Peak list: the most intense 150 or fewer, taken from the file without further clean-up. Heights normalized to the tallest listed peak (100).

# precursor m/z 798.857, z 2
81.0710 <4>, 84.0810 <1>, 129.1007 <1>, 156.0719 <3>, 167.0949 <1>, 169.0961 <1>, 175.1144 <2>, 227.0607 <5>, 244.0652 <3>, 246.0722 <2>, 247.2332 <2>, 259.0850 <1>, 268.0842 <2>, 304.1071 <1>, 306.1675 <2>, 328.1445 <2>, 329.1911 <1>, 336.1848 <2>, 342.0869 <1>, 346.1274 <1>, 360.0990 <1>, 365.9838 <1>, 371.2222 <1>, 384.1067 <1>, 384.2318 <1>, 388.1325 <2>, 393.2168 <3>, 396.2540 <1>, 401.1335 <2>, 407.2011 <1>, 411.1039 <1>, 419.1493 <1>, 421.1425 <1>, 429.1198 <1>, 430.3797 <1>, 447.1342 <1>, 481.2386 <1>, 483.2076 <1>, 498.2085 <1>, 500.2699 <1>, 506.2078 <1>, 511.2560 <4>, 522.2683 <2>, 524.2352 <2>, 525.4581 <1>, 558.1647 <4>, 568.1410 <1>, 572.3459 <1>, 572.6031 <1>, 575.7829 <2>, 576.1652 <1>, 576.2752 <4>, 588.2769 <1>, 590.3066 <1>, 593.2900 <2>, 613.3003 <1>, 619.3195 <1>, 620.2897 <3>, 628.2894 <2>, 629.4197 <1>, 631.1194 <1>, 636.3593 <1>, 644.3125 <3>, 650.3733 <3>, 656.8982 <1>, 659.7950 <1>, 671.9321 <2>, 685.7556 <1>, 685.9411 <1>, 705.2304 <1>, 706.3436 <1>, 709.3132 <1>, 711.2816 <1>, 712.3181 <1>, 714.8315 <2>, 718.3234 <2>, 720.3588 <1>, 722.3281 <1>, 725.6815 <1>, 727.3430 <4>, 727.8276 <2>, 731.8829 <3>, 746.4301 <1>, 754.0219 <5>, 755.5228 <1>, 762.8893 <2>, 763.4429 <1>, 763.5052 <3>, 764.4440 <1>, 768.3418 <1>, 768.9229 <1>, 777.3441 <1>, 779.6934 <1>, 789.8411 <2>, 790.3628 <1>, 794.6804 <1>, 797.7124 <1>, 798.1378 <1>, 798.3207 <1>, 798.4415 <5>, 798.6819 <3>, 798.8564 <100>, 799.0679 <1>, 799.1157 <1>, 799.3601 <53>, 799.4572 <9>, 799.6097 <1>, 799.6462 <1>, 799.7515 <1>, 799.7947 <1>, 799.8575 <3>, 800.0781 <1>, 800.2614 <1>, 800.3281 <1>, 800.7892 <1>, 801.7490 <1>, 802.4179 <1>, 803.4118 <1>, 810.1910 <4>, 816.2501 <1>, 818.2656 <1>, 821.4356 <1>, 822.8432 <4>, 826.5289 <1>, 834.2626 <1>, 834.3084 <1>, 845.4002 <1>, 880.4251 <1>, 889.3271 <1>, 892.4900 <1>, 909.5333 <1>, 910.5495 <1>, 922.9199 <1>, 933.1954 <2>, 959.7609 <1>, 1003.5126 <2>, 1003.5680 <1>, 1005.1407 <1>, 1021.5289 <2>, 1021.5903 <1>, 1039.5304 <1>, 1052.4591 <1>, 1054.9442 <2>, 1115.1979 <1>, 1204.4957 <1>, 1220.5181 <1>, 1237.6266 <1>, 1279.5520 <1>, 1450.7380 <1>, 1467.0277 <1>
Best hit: [+27.9949]-DTDSEEELKEAFR
Assignment confidence: probable, 85%
Could also be: -
Chemical formula: C66H101N17O29; Theoretical neutral mass: 1595.6951 Da; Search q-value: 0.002; Protein: Calmodulin-related protein (L484_022525, W9SI08); Protein positions: 79-91
Interpreted peaks: 798.8564: precursor++ | 799.3601: precursor++ M+1 | 558.1647: b5-H2O | 727.3430: y12++ | 393.2168: y3 | 650.3733: y5 | 522.2683: y4 | 789.8411: precursor-H2O++ | 1003.5126: y8-H2O | 1021.5289: y8 | 575.7829: y9++ | 705.2304: b6 | 447.1342: b4 | 834.2626: b7 | 1237.6266: y10 | 892.4900: y7 | 342.0869: b3-H2O | 1204.4957: b10 | 84.0810: immonium K-NH3 | 816.2501: b7-H2O | 429.1198: b4-H2O | 746.4301: y6-NH3 | 360.0990: b3 | 763.4429: y6

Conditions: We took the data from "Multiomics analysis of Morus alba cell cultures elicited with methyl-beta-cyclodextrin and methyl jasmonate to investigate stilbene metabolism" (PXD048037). Sample species: Morus alba. Sample conditions: material: suspension culture cells; extract: total protein, phenol extraction, tryptic digest. Digest: trypsin. Acquisition details: instrument 6550 iFunnel Q-TOF LC/MS, fragmentation CID.